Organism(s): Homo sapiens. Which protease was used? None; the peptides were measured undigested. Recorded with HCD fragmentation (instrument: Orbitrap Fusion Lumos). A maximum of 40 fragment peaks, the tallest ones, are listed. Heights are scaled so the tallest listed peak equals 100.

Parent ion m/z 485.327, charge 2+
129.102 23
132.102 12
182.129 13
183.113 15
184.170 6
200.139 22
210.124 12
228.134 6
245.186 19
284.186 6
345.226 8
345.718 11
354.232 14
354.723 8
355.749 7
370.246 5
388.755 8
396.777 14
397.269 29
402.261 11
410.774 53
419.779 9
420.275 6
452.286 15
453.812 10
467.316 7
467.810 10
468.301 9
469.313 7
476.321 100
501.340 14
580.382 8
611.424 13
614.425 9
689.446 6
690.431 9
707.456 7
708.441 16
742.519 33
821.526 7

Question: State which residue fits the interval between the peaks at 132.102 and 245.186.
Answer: Between the peaks lies a gap of 113.084, matching leucine or isoleucine (L/I), for which the residue mass is 113.084.

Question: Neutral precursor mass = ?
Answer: It comes to 968.639 Da, via (m/z − 1.00728) × 2.

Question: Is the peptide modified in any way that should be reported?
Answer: None to report.

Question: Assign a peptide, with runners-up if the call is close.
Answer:
1. QVKIKQLL: very high

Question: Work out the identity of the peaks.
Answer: [(132.102, "y1"), (200.139, "a2"), (210.124, "b2-H2O"), (228.134, "b2"), (245.186, "y2"), (354.232, "b6-H2O++"), (354.723, "b6-NH3++"), (370.246, "internal IKQ"), (410.774, "b7-H2O++"), (419.779, "b7++"), (452.286, "b4-NH3"), (469.313, "b4"), (476.321, "parent-H2O++"), (501.340, "y4"), (580.382, "b5-NH3"), (614.425, "y5"), (707.456, "b6-H2O"), (708.441, "b6-NH3"), (742.519, "y6"), (821.526, "b7-NH3")]

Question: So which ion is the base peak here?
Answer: m/z: 476.321 | Ion: parent-H2O++ | Description: the whole peptide after loss of water

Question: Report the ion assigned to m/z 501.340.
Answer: At m/z 501.340 the ion is y4, which denotes the last 4 residues (KQLL), charge 1+.

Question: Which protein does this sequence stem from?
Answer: Fibrinogen-like protein 1 (FGL1, Q08830), residues 48 to 55.

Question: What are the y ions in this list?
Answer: y1, y2, y4, y5 and y6.